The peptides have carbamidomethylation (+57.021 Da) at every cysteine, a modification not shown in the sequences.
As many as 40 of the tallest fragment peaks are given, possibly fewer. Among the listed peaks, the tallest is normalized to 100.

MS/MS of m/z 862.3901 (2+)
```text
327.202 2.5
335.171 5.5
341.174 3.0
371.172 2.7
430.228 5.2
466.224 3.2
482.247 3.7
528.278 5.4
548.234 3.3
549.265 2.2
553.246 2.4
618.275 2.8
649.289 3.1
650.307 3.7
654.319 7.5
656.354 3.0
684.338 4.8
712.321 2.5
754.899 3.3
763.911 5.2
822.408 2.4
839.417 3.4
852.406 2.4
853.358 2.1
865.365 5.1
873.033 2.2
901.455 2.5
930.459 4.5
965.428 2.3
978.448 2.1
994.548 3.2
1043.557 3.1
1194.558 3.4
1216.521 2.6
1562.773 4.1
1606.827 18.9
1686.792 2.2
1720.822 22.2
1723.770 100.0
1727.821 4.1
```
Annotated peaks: {"335.171": "y3 +MGK", "482.247": "y4 +F", "712.321": "y6 +TE", "649.289": "b5", "865.365": "b7 +TD", "548.234": "b9-H2O 2+", "853.358": "precursor-H2O 2+"}
Peptide: RTEFDTDFTEFMGK
ID confidence: 90%
Other contenders: none in contention
Modified residues: none
Formula: C76H110N18O26S
Share of listed intensity explained: 9%
Cleavages seen: 5 of 13
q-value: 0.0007
Protein match: Dynein axonemal heavy chain 8 (Dnah8, Q91XQ0)
Location: 662-675
Species: Mus musculus
Observed mass: 1722.766 Da
Order taken from the database: R1-D5, T6-D7, T9-E10, M12-K14

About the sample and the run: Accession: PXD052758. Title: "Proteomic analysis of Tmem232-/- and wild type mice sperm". Sample origin: Mus musculus. Sample conditions: material: sperm from caudal epididymis; time: 8 weeks old; multiplexed genotypes: Tmem232 knockout and wild type. The digest was prepared with trypsin. Data acquired on timsTOF Pro. The peak lists were processed by MaxQuant, which moves fragments of known charge to their 1+ m/z.